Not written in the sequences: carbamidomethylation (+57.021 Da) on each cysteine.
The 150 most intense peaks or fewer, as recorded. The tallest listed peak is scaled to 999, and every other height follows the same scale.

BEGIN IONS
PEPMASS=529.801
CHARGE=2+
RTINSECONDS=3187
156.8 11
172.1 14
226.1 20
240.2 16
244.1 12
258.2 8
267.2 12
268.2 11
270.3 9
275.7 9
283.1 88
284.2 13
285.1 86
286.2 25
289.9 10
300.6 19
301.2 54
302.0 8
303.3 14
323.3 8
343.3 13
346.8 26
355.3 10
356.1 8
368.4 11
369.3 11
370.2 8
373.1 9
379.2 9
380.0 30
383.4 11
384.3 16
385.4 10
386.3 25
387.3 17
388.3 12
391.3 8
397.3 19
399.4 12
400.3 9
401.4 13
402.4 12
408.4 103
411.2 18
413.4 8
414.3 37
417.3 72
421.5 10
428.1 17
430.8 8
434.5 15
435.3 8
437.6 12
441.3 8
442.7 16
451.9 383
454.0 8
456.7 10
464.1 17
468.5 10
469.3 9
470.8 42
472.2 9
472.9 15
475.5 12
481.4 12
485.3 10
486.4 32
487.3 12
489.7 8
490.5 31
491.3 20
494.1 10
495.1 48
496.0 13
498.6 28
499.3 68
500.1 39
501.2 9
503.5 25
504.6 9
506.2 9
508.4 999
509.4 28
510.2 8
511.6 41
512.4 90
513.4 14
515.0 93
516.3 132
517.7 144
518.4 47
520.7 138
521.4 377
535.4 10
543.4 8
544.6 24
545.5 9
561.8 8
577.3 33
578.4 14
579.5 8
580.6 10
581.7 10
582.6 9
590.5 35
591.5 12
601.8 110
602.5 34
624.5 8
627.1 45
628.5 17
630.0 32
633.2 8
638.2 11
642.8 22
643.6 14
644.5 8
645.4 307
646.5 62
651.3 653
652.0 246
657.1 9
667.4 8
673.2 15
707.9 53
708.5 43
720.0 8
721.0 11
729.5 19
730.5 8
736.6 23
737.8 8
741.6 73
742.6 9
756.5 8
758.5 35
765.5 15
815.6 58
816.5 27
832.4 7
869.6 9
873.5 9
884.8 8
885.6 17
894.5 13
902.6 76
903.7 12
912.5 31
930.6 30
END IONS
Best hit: (+43.01)-LSGIEVNRK
Estimated probability: 0.90
PTMs: carbamylation on the N-terminus | Molecular formula: C44H79N15O15 | Monoisotopic mass: 1057.5880 Da | Matched intensity: 28% | Backbone bonds with an ion: 7 of 8 | Protein match: Large ribosomal subunit protein bL20 (rplT, P55873) | Position in protein: 85-93 | Taxon: Bacillus subtilis | Measured neutral mass: 1057.587 Da | Order taken from the database: N7-R8
Marked peaks: b2-H2O+ (226.1) | b3-H2O+ (283.1) | y2-H2O+ (285.1) | b3+ (301.2) | a4+ (386.3) | y7++ (408.4) | b4+ (414.3) | y3+ (417.3) | y8++ (451.9) | y4-NH3+ (499.3) | y4+ (516.3) | p-H2O++ (520.7) | y5+ (645.4) | y5+ iso1 (646.5) | y6+ (758.5) | y7+ (815.6) | y7+ iso1 (816.5) | y8+ (902.6) | y8+ iso1 (903.7) | b8+ (912.5)

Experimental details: Sample species: Bacillus subtilis subsp. subtilis str. 168. The sample: strain: 168 trp+; material: cells; extract: Lys-C digest; method: LTQ Orbitrap Elite, CID. Fragmentation = CID. Low-resolution MS/MS; allow 0.5 m/z on fragment masses.